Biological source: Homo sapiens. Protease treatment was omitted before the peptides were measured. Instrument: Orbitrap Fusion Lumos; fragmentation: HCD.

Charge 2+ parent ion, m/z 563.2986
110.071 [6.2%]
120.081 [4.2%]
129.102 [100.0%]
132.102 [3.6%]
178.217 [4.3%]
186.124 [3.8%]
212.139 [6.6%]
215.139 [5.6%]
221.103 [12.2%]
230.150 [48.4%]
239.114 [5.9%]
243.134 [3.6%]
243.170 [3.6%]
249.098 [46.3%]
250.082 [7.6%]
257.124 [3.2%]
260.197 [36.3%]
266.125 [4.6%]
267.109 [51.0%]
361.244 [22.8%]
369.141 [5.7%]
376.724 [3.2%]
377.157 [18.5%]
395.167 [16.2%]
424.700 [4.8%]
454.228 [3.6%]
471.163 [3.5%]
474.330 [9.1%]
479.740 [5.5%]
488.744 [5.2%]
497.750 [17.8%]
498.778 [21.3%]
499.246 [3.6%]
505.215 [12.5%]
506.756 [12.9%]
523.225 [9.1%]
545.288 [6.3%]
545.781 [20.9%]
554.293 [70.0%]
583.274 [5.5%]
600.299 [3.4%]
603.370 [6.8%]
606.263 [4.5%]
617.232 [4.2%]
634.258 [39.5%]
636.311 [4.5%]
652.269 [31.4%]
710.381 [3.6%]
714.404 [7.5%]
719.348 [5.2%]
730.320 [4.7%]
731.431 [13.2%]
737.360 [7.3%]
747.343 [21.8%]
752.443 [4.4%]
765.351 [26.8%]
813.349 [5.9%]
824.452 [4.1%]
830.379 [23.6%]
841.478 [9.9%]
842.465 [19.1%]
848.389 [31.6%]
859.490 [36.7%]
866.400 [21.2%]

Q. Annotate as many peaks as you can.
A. y1 +L (132.10), y2 +K (260.20), y3 +T (361.24), y4 +I (474.33), y5 +E (603.37), y6 +Q (731.43), y7 +Q (859.49), y8^2+ +H (498.78), b2 +EH (267.11), b3 +Q (395.17), b4 +Q (523.23), b5 +E (652.27), b6 +I (765.35), b7 +T (866.40), b8^2+ +K (497.75), y2-NH3 (243.17), y6-NH3 (714.40), y7-H2O (841.48), y7-NH3 (842.47), b2-H2O (249.10), b3-H2O (377.16), b4-H2O (505.22), b5-H2O (634.26), b6-H2O (747.34), b7-H2O (848.39), b7-H2O^2+ (424.70), b8-H2O^2+ (488.74), a2 (239.11), a6 (737.36), precursor-H2O^2+ (554.29), TK-H2O internal (212.14), IT internal (215.14), TK internal (230.15), EI internal (243.13), QQ internal (257.12), HQ internal (266.13), imm. H (110.07)

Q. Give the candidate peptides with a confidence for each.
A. EHQQEITKL (very high)